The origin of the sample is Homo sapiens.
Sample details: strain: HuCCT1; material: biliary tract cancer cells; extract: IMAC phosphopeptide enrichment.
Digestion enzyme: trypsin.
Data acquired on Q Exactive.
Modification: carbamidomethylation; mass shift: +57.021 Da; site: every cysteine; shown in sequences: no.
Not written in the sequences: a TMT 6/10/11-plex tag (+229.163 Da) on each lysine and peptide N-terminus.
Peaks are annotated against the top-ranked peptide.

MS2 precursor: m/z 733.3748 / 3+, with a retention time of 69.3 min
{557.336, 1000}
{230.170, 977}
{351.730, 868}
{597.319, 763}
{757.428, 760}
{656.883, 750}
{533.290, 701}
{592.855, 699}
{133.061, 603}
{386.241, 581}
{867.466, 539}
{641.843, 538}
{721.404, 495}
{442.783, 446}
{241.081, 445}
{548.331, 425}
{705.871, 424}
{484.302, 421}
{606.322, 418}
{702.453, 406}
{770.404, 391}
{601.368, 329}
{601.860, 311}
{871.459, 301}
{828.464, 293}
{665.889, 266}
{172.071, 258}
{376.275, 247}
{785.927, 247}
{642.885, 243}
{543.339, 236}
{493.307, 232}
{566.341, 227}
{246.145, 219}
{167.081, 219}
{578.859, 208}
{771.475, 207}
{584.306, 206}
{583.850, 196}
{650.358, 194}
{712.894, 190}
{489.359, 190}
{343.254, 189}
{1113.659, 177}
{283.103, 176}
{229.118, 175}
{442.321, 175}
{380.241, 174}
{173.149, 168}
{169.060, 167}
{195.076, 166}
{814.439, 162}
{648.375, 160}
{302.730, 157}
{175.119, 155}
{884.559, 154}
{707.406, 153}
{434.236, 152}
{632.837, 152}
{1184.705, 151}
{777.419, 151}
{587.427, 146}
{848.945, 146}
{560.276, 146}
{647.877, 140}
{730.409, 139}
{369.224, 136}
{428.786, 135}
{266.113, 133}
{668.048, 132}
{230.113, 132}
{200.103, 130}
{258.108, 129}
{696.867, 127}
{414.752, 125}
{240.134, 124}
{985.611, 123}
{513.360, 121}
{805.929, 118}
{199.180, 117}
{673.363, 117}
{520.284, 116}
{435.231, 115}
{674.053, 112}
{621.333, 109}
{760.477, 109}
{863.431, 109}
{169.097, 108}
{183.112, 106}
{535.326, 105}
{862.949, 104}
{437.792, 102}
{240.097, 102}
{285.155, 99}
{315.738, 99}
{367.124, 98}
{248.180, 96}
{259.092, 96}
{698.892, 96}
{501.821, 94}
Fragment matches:
175.119	y1
560.276	y6
673.363	y7
867.466	y9
434.236	y9 2+
343.254	b1
442.321	b2
513.360	b3
757.428	b5
828.464	b6
230.170	whole tag
Call: LVAEDAPS[+79.9663]PAAPPLSSGGPR
Confidence: 90%
Alternative assignments: none
Modifications: phosphorylation on S8
Chemical formula: C90[13C]4H154N24[15N]O33P
Precursor error: +1.9 ppm
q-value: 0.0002
Stretches of unproven order: E4-D5, P7-A11, S15-P19